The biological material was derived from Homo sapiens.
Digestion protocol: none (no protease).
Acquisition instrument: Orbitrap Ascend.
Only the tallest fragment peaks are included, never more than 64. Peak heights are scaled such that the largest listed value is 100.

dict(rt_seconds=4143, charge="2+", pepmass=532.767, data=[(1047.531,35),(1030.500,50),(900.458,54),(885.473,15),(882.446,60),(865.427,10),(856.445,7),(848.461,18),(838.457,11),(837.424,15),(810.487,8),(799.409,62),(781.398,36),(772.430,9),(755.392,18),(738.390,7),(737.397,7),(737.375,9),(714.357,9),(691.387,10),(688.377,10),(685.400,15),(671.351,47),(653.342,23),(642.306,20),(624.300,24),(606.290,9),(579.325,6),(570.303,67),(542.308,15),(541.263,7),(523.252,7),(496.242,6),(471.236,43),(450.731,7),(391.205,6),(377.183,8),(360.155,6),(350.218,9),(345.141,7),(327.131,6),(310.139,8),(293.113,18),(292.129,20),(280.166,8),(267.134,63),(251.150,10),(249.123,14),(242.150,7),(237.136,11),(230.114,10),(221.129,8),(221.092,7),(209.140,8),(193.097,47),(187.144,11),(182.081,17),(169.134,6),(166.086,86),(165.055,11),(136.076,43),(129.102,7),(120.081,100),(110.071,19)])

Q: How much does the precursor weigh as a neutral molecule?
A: 1063.519 Da, which is the difference m/z − 1.00728 multiplied by 2.

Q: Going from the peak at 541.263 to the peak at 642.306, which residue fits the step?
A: A residue mass of 101.048, that of threonine (T), matches the observed gap of 101.043.

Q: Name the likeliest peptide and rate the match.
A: {"QTDPVTLQY": "99%"}

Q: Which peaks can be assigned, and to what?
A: imm Y 136.076 | y1 182.081 | b2 230.114 | y2-H2O 292.129 | y2-NH3 293.113 | y2 310.139 | b3-H2O 327.131 | b3 345.141 | b5-H2O 523.252 | b5 541.263 | b6-H2O 624.300 | b6 642.306 | b7-H2O 737.375 | b7 755.392
Looks chimeric with: GYIHVTQTF (2+, m/z 533.27): y1 166.086 | b2 221.092 | y2 267.134 | b4 471.236 | y4 496.242 | b5 570.303 | b6 671.351 | b7 799.409 | b8 900.458